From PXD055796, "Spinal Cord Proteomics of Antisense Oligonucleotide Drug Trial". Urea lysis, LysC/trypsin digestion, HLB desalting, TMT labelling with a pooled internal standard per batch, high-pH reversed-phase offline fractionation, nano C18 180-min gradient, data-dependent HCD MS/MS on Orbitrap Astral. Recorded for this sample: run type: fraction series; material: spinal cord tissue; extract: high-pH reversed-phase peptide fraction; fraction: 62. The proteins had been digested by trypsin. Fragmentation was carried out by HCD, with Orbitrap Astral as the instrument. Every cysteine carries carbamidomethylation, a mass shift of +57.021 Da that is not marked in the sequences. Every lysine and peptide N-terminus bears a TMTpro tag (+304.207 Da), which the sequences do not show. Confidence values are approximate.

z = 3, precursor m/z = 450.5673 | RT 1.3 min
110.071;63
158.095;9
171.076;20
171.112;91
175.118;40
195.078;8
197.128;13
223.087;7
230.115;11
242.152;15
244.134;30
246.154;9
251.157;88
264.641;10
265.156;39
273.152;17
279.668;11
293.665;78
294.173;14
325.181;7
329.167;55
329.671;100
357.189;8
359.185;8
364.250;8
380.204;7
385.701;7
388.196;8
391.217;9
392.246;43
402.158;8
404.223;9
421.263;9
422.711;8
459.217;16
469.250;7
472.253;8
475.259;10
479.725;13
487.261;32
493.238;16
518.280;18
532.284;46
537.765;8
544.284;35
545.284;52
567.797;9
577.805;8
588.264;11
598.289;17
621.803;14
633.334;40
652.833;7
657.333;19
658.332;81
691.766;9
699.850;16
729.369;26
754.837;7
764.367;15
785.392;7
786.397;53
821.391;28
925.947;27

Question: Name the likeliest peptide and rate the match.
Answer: SHGMTGAQTR
Match confidence: 0.99
Also possible: n/a

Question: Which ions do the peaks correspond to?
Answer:
| m/z | ion |
|---|---|
| 110.071 | H immonium |
| 158.095 | y1-NH3 |
| 175.118 | y1 |
| 265.156 | b2²⁺ |
| 293.665 | b3²⁺ |
| 359.185 | b4²⁺ |
| 364.250 | a1 |
| 392.246 | b1 |
| 404.223 | y3 |
| 475.259 | y4 |
| 479.725 | y9²⁺ |
| 532.284 | y5 |
| 537.765 | b8²⁺ |
| 633.334 | y6 |
| 764.367 | y7 |
| 821.391 | y8 |

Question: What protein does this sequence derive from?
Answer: Bridge-like lipid transfer protein family member 1 (BLTP1, Q2LD37), residues 3008 to 3017.

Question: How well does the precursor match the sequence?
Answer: m/z calculated: 450.5687. Resulting error: -3.1 ppm.

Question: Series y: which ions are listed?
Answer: y1, y3, y4, y5, y6, y7, y8 and y9.

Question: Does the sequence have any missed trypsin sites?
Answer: None present.